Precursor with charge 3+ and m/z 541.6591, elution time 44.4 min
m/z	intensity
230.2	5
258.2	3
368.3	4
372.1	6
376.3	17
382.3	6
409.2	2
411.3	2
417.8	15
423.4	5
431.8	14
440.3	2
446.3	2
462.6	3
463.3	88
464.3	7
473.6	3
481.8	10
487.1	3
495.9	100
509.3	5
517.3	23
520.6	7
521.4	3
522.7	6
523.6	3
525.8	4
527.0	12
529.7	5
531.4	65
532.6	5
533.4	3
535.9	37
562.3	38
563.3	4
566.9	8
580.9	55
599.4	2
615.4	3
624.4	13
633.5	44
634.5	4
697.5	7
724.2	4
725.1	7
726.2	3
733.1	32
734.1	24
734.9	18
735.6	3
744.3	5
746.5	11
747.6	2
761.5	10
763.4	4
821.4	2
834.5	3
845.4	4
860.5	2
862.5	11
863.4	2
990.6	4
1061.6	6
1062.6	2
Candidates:
- [+229.1629]-RETFVQAVSK[+229.1629] (prob. 0.99)
PTMs: a TMT 6/10/11-plex tag on the N-terminus and a TMT 6/10/11-plex tag on K10
Elemental formula: C67[13C]8H125N17[15N]2O20
Theoretical neutral mass: 1621.9557 Da
Precursor mass error: -0.2 ppm
Matched intensity: 68%
Bond coverage: 7 of 9
Organism: Homo sapiens
Observed mass: 1621.955 Da
Order not fixed by the main ion series: R1-E2, T3-F4
Fragment annotation:
230.2	5	none
258.2	3	b2++
368.3	4	none
372.1	6	none
376.3	17	y1
382.3	6	b4++
409.2	2	none
411.3	2	none
417.8	15	none
423.4	5	none
431.8	14	b5++
440.3	2	none
446.3	2	y2-NH3
462.6	3	none
463.3	88	y2
464.3	7	y2 isotope
473.6	3	none
481.8	10	none
487.1	3	none
495.9	100	b6++
509.3	5	none
517.3	23	none
520.6	7	none
521.4	3	none
522.7	6	none
523.6	3	none
525.8	4	none
527.0	12	none
529.7	5	none
531.4	65	b7++
532.6	5	none
533.4	3	none
535.9	37	p-H2O+++
562.3	38	y3
563.3	4	y3 isotope
566.9	8	none
580.9	55	b8++
599.4	2	none
615.4	3	none
624.4	13	b9++
633.5	44	y4
634.5	4	y4 isotope
697.5	7	none
724.2	4	none
725.1	7	none
726.2	3	none
733.1	32	none
734.1	24	none
734.9	18	none
735.6	3	none
744.3	5	none
746.5	11	b4-NH3
747.6	2	b4-NH3 isotope
761.5	10	y5
763.4	4	b4
821.4	2	none
834.5	3	none
845.4	4	none
860.5	2	y6
862.5	11	b5
863.4	2	b5 isotope
990.6	4	b6
1061.6	6	b7
1062.6	2	b7 isotope

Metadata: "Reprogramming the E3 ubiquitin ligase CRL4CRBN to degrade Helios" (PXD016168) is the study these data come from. Derived from Homo sapiens. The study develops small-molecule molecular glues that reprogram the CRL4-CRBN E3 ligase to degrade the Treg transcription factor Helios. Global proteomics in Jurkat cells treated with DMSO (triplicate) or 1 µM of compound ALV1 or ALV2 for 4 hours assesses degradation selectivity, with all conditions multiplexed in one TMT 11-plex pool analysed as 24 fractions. The sample was digested using trypsin. Note that the data were acquired on Orbitrap Fusion Lumos with CID fragmentation. MS2 resolution: low (0.5 m/z tolerance).